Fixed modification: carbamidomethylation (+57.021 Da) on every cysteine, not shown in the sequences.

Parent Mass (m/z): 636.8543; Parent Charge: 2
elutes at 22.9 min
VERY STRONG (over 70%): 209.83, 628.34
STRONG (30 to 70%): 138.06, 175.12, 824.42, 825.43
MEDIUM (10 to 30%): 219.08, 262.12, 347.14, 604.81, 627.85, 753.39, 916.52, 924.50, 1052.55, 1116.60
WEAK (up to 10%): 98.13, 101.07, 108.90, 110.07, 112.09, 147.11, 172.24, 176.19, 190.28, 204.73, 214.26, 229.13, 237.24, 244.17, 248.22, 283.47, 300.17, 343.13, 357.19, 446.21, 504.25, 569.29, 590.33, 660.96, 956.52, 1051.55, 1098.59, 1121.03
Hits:
1) RAESLQLSAAAR - 90%
Monoisotopic mass: 1271.6946 Da; Precursor mass error: -0.4 ppm; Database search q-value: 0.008; Protein match: NADH-quinone oxidoreductase (nuoG, Q0KCS4); Location: 693-704; Taxon: Cupriavidus necator
Fragment ions:
- 628.34: parent-NH3++
- 175.12: y1
- 1116.60: y11
- 916.52: y9
- 627.85: parent-H2O++
- 357.19: b3
- 101.07: immonium Q
- 1098.59: b11
- 229.13: y2-NH3
- 956.52: b9
- 112.09: immonium R-NH3
- 300.17: y3-NH3
Looks chimeric with: AM[Oxidation]QVAYTATAAR (2+, m/z 635.32): b2 219.08, b3 347.14, y6 590.33, y7 753.39, y8 824.42, y10 1051.55

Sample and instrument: Organism(s): Cupriavidus necator H16. Bead-beating lysis in urea/TEAB, DTT reduction, chloroacetamide alkylation, Lys-C and trypsin digestion, SPE cleanup; nanoLC C18 (50 cm) 90 min gradient on Q Exactive HF, data-dependent top-8 acquisition, label-free. The digestion used trypsin. Instrument = Q Exactive HF; fragmentation = HCD.